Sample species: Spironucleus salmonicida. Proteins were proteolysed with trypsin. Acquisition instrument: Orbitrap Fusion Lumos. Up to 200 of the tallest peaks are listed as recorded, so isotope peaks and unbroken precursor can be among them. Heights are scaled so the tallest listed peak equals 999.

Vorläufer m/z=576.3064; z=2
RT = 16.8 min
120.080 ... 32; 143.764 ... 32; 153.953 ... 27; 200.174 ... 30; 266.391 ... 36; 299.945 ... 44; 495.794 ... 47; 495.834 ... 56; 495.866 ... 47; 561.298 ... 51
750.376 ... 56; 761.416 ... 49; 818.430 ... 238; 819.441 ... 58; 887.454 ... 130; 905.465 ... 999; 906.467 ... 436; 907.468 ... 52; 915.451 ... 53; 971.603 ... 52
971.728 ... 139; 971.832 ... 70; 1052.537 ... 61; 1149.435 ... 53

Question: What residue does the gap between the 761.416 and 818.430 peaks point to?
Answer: The two peaks differ by 57.014; this matches glycine (G), residue mass 57.021.

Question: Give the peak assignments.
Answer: [(561.298, "y5"), (761.416, "y7 +TV"), (818.430, "y8 +G"), (905.465, "y9 +S"), (1052.537, "y10 +F"), (887.454, "y9-H2O"), (120.080, "F immonium"), (906.467, "y9 iso1"), (907.468, "y9 iso2")]

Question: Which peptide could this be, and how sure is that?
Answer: VFSGTVQTGQK, probability 99%

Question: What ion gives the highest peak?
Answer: It is y9 at m/z 905.465: the last 9 residues (SGTVQTGQK), charge 1+.

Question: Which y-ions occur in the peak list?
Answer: y5, y7, y8, y9 and y10.

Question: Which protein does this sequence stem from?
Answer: Elongation factor 2 (SS50377_15477, V6LIQ4), residues 395 to 405.